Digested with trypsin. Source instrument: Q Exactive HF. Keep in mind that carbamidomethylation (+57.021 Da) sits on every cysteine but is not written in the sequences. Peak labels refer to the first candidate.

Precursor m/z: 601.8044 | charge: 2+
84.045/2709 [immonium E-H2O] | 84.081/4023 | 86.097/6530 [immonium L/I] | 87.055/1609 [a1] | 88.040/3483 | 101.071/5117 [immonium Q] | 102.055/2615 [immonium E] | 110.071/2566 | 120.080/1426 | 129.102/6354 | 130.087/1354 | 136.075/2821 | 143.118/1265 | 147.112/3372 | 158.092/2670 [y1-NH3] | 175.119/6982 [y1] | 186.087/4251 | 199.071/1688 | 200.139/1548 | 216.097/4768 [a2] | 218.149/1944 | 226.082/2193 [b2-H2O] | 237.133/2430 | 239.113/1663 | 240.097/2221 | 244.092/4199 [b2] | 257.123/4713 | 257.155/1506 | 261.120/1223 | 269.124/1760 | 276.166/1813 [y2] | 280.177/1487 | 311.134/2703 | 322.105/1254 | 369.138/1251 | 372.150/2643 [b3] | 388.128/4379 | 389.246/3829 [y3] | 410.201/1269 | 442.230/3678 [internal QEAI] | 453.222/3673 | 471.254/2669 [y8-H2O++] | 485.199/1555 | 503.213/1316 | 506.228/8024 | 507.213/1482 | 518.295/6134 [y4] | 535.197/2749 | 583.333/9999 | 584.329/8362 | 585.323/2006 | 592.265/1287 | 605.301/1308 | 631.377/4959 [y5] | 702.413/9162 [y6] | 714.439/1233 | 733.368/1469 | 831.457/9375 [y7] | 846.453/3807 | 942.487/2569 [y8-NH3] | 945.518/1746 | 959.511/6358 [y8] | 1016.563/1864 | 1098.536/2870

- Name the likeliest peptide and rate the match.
  NEQEAIELTR [near certain, 99%]
Probable second peptide in the scan: NAAVIQTDIEK (2+, m/z 601.33): y1 147.112, b2 186.087, b3 257.123, y6 733.368, y7 846.453, y8 945.518, y9 1016.563